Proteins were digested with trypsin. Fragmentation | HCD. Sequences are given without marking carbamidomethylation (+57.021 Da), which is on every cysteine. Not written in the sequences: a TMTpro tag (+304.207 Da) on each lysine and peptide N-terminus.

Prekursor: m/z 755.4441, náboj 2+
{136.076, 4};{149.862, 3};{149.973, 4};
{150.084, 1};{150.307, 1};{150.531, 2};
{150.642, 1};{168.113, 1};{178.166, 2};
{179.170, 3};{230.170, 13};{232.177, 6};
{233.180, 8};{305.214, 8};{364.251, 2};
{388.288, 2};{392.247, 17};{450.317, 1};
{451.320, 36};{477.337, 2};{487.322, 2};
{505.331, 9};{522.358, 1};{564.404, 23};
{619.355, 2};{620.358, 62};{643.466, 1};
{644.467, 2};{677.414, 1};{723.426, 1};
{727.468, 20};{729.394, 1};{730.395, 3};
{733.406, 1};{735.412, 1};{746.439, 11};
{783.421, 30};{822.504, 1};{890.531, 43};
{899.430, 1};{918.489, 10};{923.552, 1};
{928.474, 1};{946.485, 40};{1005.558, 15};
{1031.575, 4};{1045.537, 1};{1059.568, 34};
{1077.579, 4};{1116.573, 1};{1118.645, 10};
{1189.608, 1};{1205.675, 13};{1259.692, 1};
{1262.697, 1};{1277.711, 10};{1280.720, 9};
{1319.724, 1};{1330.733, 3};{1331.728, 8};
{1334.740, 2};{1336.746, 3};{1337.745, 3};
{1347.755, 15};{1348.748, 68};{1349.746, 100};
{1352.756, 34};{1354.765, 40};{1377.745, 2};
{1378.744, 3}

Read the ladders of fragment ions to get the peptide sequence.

The precursor ion (m/z 755.4441, charge 2+) has a neutral mass of 1508.874 Da.

y series, C-terminal residue first, counted from water plus a proton (19.018):
y1 451.320: +432.302 = K(+304.21)
y2 564.404: +113.084 = L/I
y3 727.468: +163.064 = Y
y4 890.531: +163.063 = Y
y5 1005.558: +115.027 = D
y6 1118.645: +113.087 = L/I
Subtracting the last y ion from MH+: 391.24 = S with the terminal +304.21

Series: b; read from: N-terminus; start: a proton (1.007):
b1 392.247: +391.240 = S with the terminal +304.21
b2 505.331: +113.084 = L/I
b3 620.358: +115.027 = D
b4 783.421: +163.063 = Y
b5 946.485: +163.064 = Y
b6 1059.568: +113.083 = L/I
Last b -> MH+ - H2O (whole peptide): 432.30 = K(+304.21)

The peptide assignment is SLDYYLK, for which the calculated mass is 1508.874 Da. These steps cannot tell L from I.

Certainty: firm, 99%
Matched peaks: 136.076 Y immonium; 305.214 whole tag; 364.251 a1; 392.247 b1; 451.320 y1; 477.337 a2; 487.322 b2-H2O; 505.331 b2; 564.404 y2; 620.358 b3; 727.468 y3; 746.439 p-H2O²⁺; 783.421 b4; 890.531 y4; 918.489 a5; 928.474 b5-H2O; 946.485 b5; 1005.558 y5; 1031.575 a6; 1059.568 b6; 1118.645 y6